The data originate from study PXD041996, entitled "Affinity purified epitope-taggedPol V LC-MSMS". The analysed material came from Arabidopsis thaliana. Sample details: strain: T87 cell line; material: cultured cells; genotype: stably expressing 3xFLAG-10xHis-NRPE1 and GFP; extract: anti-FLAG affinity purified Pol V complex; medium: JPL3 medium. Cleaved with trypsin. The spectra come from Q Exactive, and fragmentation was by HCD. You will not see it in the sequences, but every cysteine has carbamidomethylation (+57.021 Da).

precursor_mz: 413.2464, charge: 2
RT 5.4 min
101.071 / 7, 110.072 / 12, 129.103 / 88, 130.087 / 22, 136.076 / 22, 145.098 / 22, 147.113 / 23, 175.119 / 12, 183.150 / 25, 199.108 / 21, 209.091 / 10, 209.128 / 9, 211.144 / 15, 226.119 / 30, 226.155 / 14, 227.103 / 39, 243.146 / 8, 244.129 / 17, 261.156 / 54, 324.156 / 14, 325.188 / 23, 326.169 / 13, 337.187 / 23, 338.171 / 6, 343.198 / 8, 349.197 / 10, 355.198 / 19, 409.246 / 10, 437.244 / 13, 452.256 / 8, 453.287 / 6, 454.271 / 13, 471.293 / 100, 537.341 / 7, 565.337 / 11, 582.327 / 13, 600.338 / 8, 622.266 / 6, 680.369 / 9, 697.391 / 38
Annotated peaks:
y1-H2O 129.103
y1-NH3 130.087
y1 147.113
internal PI-CO 183.150
internal PE-CO 199.108
internal PE-H2O 209.091
b2-NH3 209.128
internal PI 211.144
b2 226.155
internal PE 227.103
y2-H2O 243.146
y2-NH3 244.129
y2 261.156
internal PEP 324.156
internal PIN 325.188
b3-H2O 337.187
b3-NH3 338.171
y6^2 349.197
b3 355.198
internal PEPI 437.244
b4 452.256
y4-NH3 454.271
y4 471.293
a5 537.341
b5 565.337
y5-H2O 582.327
y5 600.338
y6-NH3 680.369
y6 697.391
Sequence: KPEPINK (near certain)
PTMs: none
Elemental formula: C37H64N10O11
Error: +3.2 ppm
Explained intensity: 82%
Bond coverage: 6 of 6
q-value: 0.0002